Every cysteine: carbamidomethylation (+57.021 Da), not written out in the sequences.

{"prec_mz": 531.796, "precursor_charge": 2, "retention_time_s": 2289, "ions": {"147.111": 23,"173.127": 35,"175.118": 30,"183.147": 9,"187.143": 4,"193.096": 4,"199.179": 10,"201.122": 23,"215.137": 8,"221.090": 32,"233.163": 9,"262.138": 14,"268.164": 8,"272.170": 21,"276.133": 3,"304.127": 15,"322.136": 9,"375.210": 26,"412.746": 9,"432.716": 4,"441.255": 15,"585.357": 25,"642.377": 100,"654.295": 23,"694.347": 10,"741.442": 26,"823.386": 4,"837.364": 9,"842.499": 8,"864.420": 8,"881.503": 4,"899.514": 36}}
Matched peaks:
mz,ion
147.111,y1
173.127,int. TV-CO
193.096,a2
201.122,int. TV
221.090,b2
262.138,y2
268.164,int. GPL
304.127,b3-H2O
322.136,b3
412.746,y8-H2O++
441.255,y9-H2O++
585.357,y5
642.377,y6
741.442,y7
842.499,y8
881.503,y9-H2O
899.514,y9
Candidates:
- YGTVGPLLDK (prob. 0.99)
Mods: none | Formula: C49H79N11O15 | Calculated mass: 1061.5757 Da | Explained intensity: 68% | Bonds covered: 7 of 9

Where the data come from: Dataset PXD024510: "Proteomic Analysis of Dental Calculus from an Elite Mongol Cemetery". Conditions of this sample: organism: Homo sapiens; material: dental calculus (archaeological); extract: SP3 protein extraction, trypsin digest. The peptides result from digestion with trypsin. MS instrument: Q Exactive.